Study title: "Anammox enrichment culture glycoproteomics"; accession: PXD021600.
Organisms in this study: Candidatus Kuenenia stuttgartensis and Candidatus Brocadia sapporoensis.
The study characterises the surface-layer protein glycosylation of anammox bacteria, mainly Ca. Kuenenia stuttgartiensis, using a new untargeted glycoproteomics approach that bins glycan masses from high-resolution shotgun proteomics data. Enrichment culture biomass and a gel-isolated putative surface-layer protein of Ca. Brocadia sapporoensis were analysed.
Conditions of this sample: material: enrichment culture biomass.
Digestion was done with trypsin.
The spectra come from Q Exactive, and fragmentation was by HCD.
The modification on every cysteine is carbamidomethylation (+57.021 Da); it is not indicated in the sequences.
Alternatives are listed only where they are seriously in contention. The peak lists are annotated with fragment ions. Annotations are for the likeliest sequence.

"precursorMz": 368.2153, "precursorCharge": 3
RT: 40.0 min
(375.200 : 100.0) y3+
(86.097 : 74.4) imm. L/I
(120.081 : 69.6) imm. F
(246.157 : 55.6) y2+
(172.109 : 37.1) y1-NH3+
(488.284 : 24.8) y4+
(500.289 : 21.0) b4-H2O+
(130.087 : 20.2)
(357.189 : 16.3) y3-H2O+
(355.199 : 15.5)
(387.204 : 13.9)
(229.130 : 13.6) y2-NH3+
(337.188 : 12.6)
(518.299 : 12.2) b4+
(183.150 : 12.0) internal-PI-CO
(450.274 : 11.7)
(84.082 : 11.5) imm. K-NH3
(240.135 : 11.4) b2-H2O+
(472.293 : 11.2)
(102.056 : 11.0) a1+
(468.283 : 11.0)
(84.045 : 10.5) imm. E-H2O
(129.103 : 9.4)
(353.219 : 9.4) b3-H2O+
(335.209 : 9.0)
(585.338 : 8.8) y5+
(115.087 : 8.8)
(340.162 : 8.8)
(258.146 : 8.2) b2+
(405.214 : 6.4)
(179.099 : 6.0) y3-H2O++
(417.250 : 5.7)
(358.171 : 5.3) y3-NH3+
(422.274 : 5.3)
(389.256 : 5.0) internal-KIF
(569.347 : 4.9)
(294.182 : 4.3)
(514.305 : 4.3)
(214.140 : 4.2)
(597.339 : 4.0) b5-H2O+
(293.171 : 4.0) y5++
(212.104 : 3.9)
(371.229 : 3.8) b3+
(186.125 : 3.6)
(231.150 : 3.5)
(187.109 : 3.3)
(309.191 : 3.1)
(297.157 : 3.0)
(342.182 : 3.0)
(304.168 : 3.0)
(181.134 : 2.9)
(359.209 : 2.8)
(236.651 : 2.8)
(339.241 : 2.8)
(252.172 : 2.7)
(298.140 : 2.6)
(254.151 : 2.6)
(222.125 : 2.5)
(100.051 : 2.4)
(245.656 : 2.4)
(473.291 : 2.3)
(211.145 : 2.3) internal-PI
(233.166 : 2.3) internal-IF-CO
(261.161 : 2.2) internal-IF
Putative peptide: EKIFPIEGR(me) (high)
Modifications: methylation on R9
Elemental formula: C51H83N13O14
Calculated mass: 1101.6182 Da
Mass error: +5.3 ppm
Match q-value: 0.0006
Source protein: Hydrazine synthase subunit alpha (kuste2861, Q1Q0T2)
Position in protein: 761-769